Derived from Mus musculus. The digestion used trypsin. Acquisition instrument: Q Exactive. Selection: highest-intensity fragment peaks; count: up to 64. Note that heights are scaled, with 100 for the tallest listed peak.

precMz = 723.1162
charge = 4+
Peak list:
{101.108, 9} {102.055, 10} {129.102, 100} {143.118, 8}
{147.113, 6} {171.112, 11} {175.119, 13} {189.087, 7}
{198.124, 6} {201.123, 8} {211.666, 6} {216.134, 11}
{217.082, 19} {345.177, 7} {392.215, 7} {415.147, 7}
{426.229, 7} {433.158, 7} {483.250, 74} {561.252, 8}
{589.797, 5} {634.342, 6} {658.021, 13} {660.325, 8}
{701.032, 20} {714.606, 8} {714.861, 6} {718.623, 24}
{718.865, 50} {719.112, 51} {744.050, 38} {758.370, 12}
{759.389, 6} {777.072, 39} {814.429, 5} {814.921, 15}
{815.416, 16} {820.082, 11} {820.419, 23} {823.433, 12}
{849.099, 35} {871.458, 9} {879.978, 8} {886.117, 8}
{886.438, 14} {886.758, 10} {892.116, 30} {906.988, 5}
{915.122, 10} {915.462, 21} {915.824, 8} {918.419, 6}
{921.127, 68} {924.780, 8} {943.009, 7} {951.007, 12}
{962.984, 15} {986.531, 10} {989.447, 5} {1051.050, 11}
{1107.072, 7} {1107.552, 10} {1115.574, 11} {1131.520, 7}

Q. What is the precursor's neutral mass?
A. Take the m/z, subtract 1.00728, multiply what remains by 4, and you get 2888.436 Da.

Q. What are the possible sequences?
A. KSESEVEEAAAIIAQRPDNPREFFR
P(correct): 0.99
Other possibilities: none in contention

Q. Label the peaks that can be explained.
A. 101.108 (a1), 102.055 (E immonium), 175.119 (y1), 189.087 (int SE-CO), 198.124 (b2-H2O), 216.134 (b2), 217.082 (int SE), 345.177 (b3), 426.229 (y6^2), 433.158 (int SESE), 483.250 (y7^2), 561.252 (b5), 634.342 (y16^3), 658.021 (y17^3), 660.325 (b6), 701.032 (y18^3), 714.861 (b14^2), 718.623 (parent-H2O^4), 718.865 (parent-NH3^4), 719.112 (parent-NH3^4 M+1), 744.050 (y19^3), 758.370 (y12-NH3^2), 777.072 (y20^3), 814.429 (y13-H2O^2), 814.921 (y13-NH3^2), 815.416 (y13-NH3^2 M+1), 820.082 (y21^3), 820.419 (y21^3 M+1), 823.433 (y13^2), 849.099 (y22^3), 871.458 (y14-NH3^2), 879.978 (y14^2), 892.116 (y23^3), 906.988 (y15-NH3^2), 921.127 (y24^3), 951.007 (y16^2), 962.984 (b18^2), 986.531 (y17^2), 989.447 (b9), 1051.050 (y18^2), 1107.072 (y19-NH3^2), 1115.574 (y19^2), 1131.520 (b11)

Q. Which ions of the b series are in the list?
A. b2, b3, b5, b6, b9, b11, b14 and b18.

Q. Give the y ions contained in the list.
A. y1, y6, y7, y13, y14, y16, y17, y18, y19, y20, y21, y22, y23 and y24.

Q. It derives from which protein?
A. Drebrin (Dbn1, Q9QXS6), residues 271 to 295.